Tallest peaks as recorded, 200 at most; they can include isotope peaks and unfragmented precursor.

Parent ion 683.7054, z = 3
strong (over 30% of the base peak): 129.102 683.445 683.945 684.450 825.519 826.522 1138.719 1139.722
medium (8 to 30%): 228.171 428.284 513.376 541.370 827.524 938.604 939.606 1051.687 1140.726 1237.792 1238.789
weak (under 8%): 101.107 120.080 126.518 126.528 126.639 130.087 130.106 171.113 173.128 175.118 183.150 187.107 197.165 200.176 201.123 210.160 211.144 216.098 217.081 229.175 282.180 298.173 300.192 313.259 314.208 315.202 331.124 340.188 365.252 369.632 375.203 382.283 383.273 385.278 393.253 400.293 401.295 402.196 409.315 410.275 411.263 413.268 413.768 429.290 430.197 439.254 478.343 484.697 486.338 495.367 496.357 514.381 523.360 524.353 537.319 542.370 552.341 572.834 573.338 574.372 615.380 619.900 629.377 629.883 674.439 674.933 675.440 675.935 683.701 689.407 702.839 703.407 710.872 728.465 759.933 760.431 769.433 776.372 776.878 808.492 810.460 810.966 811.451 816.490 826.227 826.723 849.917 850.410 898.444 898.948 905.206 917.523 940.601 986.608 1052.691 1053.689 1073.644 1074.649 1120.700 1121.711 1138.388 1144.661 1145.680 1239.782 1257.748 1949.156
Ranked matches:
  TDNVTNFLASGIEIKGTIR	0.90
Elemental formula: C89H149N25O30 | Monoisotopic mass: 2048.0902 Da | Explained intensity: 6% | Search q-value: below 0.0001 | Observed mass: 2048.094 Da | Residues the ladder does not order: T1-D2, N6-F7, G11-I12, E13-I14, K15-I18
Annotated peaks:
101.107 immonium K
120.080 immonium F
175.118 y1
217.081 b2
331.124 b3
402.196 a4
430.197 b4
537.319 y10²⁺
572.834 y11²⁺
573.338 y11²⁺ 13C
574.372 y5
629.377 y12²⁺
629.883 y12²⁺ 13C
683.701 precursor³⁺
759.933 y14²⁺
760.431 y14²⁺ 13C
810.460 y15²⁺
810.966 y15²⁺ 13C
816.490 y7
986.608 y9
1073.644 y10
1074.649 y10 13C
1144.661 y11
1257.748 y12
Probable second peptide in the scan: KVSILPLEVIVR (2+, m/z 683.45): b2 228.171, b3 315.202, b4 428.284, y4 486.338, b5 541.370, y5 615.380, y6 728.465, y7 825.519, y8 938.604, y9 1051.687, y10 1138.719, y11 1237.792

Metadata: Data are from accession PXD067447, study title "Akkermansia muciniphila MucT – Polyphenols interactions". Taxonomy: Akkermansia muciniphila ATCC BAA-835. Digest: trypsin. Instrument: Orbitrap Exploris 480 (fragmentation by HCD).